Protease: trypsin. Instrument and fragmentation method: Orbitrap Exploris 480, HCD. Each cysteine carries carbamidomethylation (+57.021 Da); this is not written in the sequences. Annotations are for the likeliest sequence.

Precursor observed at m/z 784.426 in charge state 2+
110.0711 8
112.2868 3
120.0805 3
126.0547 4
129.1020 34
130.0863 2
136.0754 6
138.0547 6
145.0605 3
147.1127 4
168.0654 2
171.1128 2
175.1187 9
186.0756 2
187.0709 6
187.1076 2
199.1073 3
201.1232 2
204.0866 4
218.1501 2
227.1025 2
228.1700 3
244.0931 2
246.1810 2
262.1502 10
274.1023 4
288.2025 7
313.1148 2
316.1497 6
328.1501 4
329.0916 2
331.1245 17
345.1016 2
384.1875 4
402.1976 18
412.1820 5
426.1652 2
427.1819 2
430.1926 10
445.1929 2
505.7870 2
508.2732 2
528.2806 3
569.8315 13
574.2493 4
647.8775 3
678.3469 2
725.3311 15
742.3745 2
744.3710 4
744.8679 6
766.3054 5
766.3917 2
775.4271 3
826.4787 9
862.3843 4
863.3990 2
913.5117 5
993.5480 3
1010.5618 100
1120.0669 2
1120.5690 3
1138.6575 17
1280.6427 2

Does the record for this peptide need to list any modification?
No, there is none to report.

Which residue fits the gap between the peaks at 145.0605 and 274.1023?
The peaks are 129.0418 apart, matching glutamate (E) with residue mass 129.0426.

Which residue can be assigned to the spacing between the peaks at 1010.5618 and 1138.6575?
The peaks are 128.0957 apart, matching lysine (K) with residue mass 128.0950.

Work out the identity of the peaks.
175.1187,y1+
288.2025,y2+
826.4787,y7+
913.5117,y8+
1010.5618,y9+
505.7870,y9++
1138.6575,y10+
569.8315,y10++
647.8775,y12++
145.0605,b2+
274.1023,b3+
331.1245,b4+
430.1926,b5+
742.3745,b8+
1280.6427,b13+
313.1148,b4-H2O+
412.1820,b5-H2O+
402.1976,a5+
187.0709,internal GE
228.1700,internal VK
244.0931,internal GEG
384.1875,internal SPAQ

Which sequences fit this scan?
{"SGEGVKPSPAQLELR": "near certain, 99%"}